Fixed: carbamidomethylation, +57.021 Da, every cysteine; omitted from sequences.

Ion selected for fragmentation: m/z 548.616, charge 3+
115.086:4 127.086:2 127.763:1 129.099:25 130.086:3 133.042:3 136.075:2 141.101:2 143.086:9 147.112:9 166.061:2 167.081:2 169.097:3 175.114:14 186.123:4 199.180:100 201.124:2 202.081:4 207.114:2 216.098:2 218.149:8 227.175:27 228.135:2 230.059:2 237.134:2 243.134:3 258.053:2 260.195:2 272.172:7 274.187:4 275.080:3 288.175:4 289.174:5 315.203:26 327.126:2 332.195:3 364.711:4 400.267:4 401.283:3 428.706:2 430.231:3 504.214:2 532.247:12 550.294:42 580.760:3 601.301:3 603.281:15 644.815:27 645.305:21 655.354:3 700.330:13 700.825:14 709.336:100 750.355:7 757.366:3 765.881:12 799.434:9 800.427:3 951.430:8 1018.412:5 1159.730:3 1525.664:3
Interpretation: LIESQETDRGDRPK, high
PTMs: none
Formula: C67H114N22O26
Calculated mass: 1642.8275 Da
Explained intensity: 52%
Cleavages seen: 7 of 13
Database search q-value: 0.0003
Marked peaks:
mz,ion
709.336,y12²⁺
199.180,a2
644.815,y11²⁺
227.175,b2
700.825,y12-NH3²⁺
700.330,y12-H2O²⁺
765.881,y13²⁺
147.112,y1
400.267,y3
364.711,y6²⁺
601.301,y10²⁺
130.086,y1-NH3
243.134,IE internal
757.366,y13-NH3²⁺
216.098,SQ internal

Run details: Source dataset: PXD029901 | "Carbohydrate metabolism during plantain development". The sample under study is from Musa AAB Group. Sample details: material: fruit pulp; extract: phenol extraction, ammonium acetate precipitation, tryptic digest. Digestion: trypsin. For these measurements the instrument was Q Exactive.